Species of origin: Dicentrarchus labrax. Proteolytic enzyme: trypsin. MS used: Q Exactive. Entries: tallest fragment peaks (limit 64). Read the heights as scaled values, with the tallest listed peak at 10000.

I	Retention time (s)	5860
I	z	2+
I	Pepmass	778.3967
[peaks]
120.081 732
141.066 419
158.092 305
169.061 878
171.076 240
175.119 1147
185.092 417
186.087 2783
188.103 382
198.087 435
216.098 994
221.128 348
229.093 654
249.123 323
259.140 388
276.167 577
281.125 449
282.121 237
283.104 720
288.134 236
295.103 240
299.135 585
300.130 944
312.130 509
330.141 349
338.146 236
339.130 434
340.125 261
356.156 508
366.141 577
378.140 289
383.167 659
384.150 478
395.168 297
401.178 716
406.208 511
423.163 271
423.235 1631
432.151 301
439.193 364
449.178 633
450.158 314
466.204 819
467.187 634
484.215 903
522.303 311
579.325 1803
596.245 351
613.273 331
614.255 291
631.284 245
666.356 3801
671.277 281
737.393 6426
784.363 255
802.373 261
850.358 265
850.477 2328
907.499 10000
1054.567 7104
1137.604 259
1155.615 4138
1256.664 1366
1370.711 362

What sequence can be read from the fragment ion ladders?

The 2+ precursor at m/z 778.3967 corresponds to a neutral mass of 1554.779 Da.

y ladder from the C-terminus, baseline water + proton = 19.018:
y1 175.119: +156.101 = R
y2 276.167: +101.048 = T
y3 423.235: +147.068 = F
y4 522.303: +99.068 = V
y5 579.325: +57.022 = G
y6 666.356: +87.031 = S
y7 737.393: +71.037 = A
y8 850.477: +113.084 = L/I
y9 907.499: +57.022 = G
y10 1054.567: +147.068 = F
y11 1155.615: +101.048 = T
y12 1256.664: +101.049 = T
y13 1370.711: +114.047 = N
Final y -> MH+: 185.08 = a gap that could be A + N, or G + Q

b ions, from the N-terminus, starting at a proton (1.007):
b2 186.087: +185.080 = a gap that could be A + N, or G + Q
b3 300.130: +114.043 = N
b4 401.178: +101.048 = T

Partial sequence: <185.080>NTTFGLASGVFTR. Leu and Ile weigh the same, so both are written L.

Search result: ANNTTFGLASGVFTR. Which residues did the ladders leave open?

- AN: calculated 185.080, observed 185.080
Calculated mass 1554.779 Da; observed 1554.779 Da.

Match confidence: 0.99
Identified fragments: 175.12 -> y1 | 276.17 -> y2 | 423.24 -> y3 | 522.30 -> y4 | 579.33 -> y5 | 666.36 -> y6 | 737.39 -> y7 | 850.48 -> y8 | 907.50 -> y9 | 1054.57 -> y10 | 1155.62 -> y11 | 1256.66 -> y12 | 1370.71 -> y13 | 186.09 -> b2 | 300.13 -> b3 | 401.18 -> b4 | 259.14 -> y2-NH3 | 406.21 -> y3-NH3 | 1137.60 -> y11-H2O | 169.06 -> b2-NH3 | 282.12 -> b3-H2O | 283.10 -> b3-NH3 | 383.17 -> b4-H2O | 384.15 -> b4-NH3 | 484.22 -> b5-H2O | 631.28 -> b6-H2O | 802.37 -> b8-NH3 | 158.09 -> a2 | 188.10 -> int NT-CO | 198.09 -> int NT-H2O | 216.10 -> int NT | 221.13 -> int TF-CO | 229.09 -> int NN | 249.12 -> int TF | 312.13 -> int NNT-H2O | 330.14 -> int NNT | 120.08 -> imm F